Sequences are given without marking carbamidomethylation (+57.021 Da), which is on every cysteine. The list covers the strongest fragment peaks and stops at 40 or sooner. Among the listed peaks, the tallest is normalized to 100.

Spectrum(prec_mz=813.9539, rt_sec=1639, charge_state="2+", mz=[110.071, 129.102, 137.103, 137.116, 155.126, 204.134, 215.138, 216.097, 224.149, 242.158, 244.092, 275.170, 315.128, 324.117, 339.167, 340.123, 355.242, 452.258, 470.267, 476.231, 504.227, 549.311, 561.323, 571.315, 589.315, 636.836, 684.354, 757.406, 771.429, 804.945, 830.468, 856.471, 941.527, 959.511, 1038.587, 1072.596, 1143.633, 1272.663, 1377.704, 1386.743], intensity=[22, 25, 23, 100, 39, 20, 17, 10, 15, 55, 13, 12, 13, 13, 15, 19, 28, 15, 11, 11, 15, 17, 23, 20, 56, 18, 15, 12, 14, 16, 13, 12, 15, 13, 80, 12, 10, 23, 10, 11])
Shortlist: {"IK[+8.0142]SDHPGISITDLSK[+8.0142]": "99%"}
Mods: a heavy SILAC label on K2 and a heavy SILAC label on K15
Theoretical neutral mass: 1625.8959 Da
Precursor error: -1.7 ppm
Bonds covered: 11 of 14
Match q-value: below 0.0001
Protein: FACT complex subunit SSRP1 (SSRP1, Q08945)
Labelled peaks:
155.13 → y1
242.16 → y2
355.24 → y3
470.27 → y4
571.32 → y5
771.43 → y7
941.53 → y9
1038.59 → y10
1377.70 → y13
757.41 → y14²⁺
452.26 → b4
589.32 → b5
856.47 → b8
1272.66 → b12
636.84 → b12²⁺
137.12 → y1-H2O
224.15 → y2-H2O
561.32 → a5
804.95 → prec-H2O²⁺
215.14 → IT internal
340.12 → SDH internal
476.23 → K[+8.0142]SDH internal
110.07 → imm H

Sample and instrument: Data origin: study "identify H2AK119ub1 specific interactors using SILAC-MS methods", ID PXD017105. Organism(s): Homo sapiens. Conditions of this sample: strain: HEK293T; material: nuclear extract pull-down; extract: mononucleosome pull-down, in-gel digest; bait: H2AK119ub1 mononucleosome and unmodified H2A mononucleosome mixed. Proteins were subjected to digestion with trypsin. Spectra were recorded on Q Exactive using HCD fragmentation.